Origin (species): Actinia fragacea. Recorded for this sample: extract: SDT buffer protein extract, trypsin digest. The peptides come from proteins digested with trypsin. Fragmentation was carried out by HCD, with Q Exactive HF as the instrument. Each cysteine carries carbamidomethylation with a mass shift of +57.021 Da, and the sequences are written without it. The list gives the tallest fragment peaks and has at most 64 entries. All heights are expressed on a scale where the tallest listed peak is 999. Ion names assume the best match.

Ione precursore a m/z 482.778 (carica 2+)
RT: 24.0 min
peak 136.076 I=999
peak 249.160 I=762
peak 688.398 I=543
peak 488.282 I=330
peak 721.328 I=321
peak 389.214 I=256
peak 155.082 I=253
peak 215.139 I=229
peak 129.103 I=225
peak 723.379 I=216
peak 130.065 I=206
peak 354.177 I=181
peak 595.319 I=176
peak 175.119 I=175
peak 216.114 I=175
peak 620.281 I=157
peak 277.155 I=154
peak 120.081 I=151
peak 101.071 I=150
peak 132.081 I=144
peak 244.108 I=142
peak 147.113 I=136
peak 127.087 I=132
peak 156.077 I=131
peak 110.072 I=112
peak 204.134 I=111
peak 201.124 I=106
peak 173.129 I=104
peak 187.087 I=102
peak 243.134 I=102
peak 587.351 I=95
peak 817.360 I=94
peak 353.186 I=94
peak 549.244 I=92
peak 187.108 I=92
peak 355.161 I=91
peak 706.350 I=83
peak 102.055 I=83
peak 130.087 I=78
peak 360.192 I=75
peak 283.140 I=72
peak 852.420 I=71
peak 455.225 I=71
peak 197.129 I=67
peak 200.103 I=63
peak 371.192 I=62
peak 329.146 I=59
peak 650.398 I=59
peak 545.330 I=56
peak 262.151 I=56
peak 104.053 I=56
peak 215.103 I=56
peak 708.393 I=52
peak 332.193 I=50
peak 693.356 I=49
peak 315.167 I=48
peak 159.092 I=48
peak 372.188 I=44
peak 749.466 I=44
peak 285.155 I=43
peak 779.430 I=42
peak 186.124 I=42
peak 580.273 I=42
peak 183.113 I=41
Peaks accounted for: {"y1 +K": 147.113, "y2 +G": 204.134, "y3 +Q": 332.193, "y4 +G": 389.214, "y5 +V": 488.282, "y6 +V": 587.351, "y7 +T": 688.398, "b2 +YI": 277.155, "y1-H2O": 129.103, "y1-NH3": 130.087, "y2-H2O": 186.124, "y2-NH3": 187.108, "y3-NH3": 315.167, "y4-NH3": 372.188, "b3-H2O": 360.192, "a2": 249.160, "int TV-CO": 173.129, "int TV-H2O": 183.113, "int IT-H2O": 197.129, "int TV": 201.124, "int IT": 215.139, "int VGQ": 285.155, "Imm-Q": 101.071, "Imm-Y": 136.076}
Assignment: YITVVGQGK - 99%
Molecular formula: C44H73N11O13
Calculated mass: 963.5389 Da
Explained intensity: 52%
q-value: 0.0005
Protein: Uncharacterized protein LOC116307005 (LOC116307005, A0A6P8J4T9)
Position in protein: 6862-6870